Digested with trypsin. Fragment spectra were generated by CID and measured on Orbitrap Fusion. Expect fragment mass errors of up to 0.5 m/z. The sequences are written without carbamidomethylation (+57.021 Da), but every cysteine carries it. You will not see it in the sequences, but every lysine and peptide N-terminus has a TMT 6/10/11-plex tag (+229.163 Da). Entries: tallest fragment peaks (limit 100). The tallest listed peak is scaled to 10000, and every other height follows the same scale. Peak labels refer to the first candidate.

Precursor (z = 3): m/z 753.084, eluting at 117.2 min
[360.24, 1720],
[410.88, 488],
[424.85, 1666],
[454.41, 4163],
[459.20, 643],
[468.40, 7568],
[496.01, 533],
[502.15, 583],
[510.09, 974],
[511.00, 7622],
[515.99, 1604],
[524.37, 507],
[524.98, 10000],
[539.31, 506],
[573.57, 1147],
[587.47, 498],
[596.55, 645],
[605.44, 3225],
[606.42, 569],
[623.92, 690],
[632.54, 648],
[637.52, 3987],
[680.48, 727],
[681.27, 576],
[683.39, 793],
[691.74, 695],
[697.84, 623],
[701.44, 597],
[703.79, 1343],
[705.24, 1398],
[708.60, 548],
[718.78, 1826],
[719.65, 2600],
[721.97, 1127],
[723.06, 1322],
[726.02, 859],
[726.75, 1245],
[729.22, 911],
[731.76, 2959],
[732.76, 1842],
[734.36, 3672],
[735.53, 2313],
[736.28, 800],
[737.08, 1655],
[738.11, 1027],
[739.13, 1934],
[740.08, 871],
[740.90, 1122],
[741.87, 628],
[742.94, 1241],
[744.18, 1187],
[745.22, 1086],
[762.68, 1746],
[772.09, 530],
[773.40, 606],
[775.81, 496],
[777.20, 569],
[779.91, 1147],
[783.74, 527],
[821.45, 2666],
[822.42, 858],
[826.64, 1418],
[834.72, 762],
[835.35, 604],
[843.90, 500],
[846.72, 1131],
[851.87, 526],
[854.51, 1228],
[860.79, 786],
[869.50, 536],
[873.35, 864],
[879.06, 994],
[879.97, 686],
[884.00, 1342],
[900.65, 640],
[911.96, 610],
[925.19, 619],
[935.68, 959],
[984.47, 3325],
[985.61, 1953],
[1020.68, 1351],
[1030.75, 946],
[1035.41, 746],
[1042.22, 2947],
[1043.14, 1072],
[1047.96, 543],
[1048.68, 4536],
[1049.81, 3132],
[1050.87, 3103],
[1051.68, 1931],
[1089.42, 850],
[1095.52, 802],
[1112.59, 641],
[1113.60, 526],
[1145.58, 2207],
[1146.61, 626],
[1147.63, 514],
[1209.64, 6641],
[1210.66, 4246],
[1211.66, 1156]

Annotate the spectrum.
734.36 [y6] | 821.45 [y7] | 984.47 [y8] | 1112.59 [y9] | 1209.64 [y10] | 605.44 [y10++] | 587.47 [b1] | 424.85 [b3++] | 935.68 [b4] | 468.40 [b4++] | 1048.68 [b5] | 524.98 [b5++] | 573.57 [b6++] | 637.52 [b7++] | 1042.22 [b14++] | 1095.52 [y9-NH3] | 1020.68 [a5] | 762.68 [b9++ or y13++] | 822.42 [y7 iso1] | 985.61 [y8 iso1] | 1049.81 [b5 iso1] | 1113.60 [y9 iso1] | 1210.66 [y10 iso1]

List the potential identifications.
KFNSLPQYSPVTFDR - secure

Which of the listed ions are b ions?
b1, b3, b4, b5, b6, b7 and b14.

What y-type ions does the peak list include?
y6, y7, y8, y9 and y10.